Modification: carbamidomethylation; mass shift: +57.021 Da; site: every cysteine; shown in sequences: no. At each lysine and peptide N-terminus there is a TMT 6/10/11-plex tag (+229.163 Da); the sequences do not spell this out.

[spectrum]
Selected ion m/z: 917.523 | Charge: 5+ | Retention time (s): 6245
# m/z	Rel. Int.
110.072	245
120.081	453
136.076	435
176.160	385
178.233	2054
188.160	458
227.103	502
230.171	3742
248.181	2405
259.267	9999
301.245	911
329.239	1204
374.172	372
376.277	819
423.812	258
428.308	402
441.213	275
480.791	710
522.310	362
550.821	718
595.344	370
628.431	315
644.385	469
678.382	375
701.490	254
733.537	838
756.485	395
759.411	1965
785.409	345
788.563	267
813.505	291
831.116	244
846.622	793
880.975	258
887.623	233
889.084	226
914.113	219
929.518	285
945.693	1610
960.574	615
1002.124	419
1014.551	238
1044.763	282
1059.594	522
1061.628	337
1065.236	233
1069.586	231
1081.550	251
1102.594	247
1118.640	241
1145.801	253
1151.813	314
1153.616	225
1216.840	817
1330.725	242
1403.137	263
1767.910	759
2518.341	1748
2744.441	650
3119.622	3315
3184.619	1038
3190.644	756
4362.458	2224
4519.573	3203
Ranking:
  VVTDDIGASYYRPEM(+15.99)PNAKPEFIDALATVVLKK - high, 90%
Modified residues: oxidation on M15; Elemental formula: C198[13C]16H344N44[15N]4O59S; Matched intensity: 41%; Bond coverage: 13 of 32; Organism: Bacillus subtilis; Order taken from the database: T3-D4, I6-G7, A8-R12, P13-L26
Fragment ions: [(376.277, "y1"), (733.537, "y2"), (846.622, "y3"), (423.812, "y3²⁺"), (945.693, "y4"), (1044.763, "y5"), (1145.801, "y6"), (1216.840, "y7"), (329.239, "b1"), (428.308, "b2"), (644.385, "b4"), (759.411, "b5"), (929.518, "b7"), (785.409, "b12²⁺"), (1069.586, "b9-H2O"), (2518.341, "b19-CH4SO"), (2744.441, "b21-CH4SO"), (3119.622, "b24-CH4SO"), (3190.644, "b25-CH4SO"), (301.245, "a1"), (914.113, "p-NH3⁵⁺"), (374.172, "int PEF"), (120.081, "immonium F"), (136.076, "immonium Y"), (230.171, "whole tag")]

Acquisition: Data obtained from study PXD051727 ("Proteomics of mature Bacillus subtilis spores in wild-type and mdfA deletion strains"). The biological source of the sample is Bacillus subtilis PY79. Recorded for this sample: strain: PY79; material: mature spores; extract: high pH reversed-phase peptide fraction; fraction: 8. Digestion: trypsin. Which instrument? Orbitrap Fusion.